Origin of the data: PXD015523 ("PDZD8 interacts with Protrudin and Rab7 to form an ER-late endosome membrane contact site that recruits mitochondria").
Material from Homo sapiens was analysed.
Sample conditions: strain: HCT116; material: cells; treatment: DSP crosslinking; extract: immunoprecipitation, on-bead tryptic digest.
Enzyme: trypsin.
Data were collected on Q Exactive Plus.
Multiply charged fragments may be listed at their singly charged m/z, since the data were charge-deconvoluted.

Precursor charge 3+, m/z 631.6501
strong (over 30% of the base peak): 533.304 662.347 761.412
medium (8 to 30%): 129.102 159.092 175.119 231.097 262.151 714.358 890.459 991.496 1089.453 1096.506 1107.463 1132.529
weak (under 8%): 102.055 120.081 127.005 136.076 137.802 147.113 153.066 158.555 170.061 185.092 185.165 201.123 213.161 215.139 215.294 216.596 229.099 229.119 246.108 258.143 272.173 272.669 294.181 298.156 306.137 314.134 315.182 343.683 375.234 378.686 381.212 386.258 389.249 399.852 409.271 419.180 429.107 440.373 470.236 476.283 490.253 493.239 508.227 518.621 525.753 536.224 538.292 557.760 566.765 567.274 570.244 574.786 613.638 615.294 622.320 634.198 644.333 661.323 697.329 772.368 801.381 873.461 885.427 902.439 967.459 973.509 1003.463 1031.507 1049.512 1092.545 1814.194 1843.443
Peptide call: WKGENVSTTEVEGTLSR
Conf.: 99%
Modified residues: none
Error: +0.5 ppm
Share of listed intensity explained: 70%
Bond coverage: 13 of 16
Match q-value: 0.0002
From protein: Long-chain fatty acid transport protein 4 (SLC27A4, Q6P1M0)
Position in protein: 511-527
Protein's organism: Homo sapiens
Peak labels: 662.35 y6, 533.30 y5, 761.41 y7, 890.46 y8, 1132.53 b10, 714.36 b6, 262.15 y2, 175.12 y1, 991.50 y9, 159.09 W immonium, 231.10 internal TE, 102.06 E immonium, 644.33 y6-H2O, 298.16 b2-NH3, 493.24 b9-H2O++, 1092.55 y10, 375.23 y3, 801.38 b7, 615.29 b5, 566.77 b10++, 315.18 b2, 697.33 b6-NH3, 476.28 y4, 201.12 internal LS, 902.44 b8, 229.12 internal EV, 557.76 b10-H2O++, 381.21 y7++, 419.18 internal STTE, 215.14 internal TL